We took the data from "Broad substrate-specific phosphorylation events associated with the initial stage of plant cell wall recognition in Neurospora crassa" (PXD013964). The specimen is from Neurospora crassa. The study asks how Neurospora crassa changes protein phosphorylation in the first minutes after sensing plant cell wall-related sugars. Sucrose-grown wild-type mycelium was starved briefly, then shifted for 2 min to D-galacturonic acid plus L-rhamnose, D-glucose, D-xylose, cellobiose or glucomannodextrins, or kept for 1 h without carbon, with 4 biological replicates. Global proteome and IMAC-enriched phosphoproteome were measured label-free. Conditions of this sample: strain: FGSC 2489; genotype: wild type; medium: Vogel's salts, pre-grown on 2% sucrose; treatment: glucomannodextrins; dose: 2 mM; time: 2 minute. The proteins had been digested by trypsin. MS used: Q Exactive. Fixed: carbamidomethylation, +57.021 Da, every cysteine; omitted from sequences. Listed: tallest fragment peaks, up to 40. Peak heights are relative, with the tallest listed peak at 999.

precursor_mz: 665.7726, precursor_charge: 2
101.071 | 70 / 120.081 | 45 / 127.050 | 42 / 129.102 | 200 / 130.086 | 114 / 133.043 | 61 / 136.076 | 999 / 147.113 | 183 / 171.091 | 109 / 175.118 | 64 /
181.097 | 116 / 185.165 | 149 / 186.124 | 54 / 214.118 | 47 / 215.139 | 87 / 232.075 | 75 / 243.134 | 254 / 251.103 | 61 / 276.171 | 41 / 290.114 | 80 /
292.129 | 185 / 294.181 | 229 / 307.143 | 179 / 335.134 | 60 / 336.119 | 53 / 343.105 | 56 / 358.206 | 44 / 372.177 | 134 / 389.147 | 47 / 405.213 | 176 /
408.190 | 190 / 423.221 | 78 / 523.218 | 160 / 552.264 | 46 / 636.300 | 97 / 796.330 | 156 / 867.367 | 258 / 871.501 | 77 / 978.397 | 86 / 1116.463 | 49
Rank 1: GDYQACIDTCK
Confidence: confident
Calculated mass: 1329.5329 Da; Share of listed intensity explained: 61%; Cleavages seen: 8 of 10; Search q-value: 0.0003; Taxon: Neurospora crassa
Peaks accounted for: imm Y (136.076); y7 (867.367); y1-18 (129.102); y3 (408.190); internal-YQ (292.129); y1 (147.113); y2 (307.143); y4 (523.218); y6 (796.330); y1-17 (130.086); y5 (636.300); y8-17 (978.397); y2-17 (290.114); internal-AC (232.075); imm Q (101.071); imm C(cam) (133.043); b3 (336.119); internal-CID (389.147)